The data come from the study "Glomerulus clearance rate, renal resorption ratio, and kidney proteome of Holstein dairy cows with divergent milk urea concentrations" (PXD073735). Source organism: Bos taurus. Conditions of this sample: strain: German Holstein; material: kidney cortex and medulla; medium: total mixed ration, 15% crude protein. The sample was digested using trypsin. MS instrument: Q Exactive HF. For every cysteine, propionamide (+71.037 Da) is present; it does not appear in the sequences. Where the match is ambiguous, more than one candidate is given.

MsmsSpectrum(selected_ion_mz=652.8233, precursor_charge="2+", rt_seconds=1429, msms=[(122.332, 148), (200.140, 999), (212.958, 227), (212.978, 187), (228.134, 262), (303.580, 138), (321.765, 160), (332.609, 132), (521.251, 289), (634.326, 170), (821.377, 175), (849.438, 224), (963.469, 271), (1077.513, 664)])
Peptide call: NINGGNTLACTR
Probability: 90%
Modified residues: only the fixed ones | Chemical formula: C51H89N19O19S | Matched intensity: 61% | Cleavages seen: 3 of 11 | Observed mass: 1303.632 Da | Order not fixed by the main ion series: N1-I2, G4-L8, A9-R12
Peaks accounted for: 521.251 [y4+] | 963.469 [y9+] | 1077.513 [y10+ +N] | 228.134 [b2+ +NI] | 200.140 [a2+]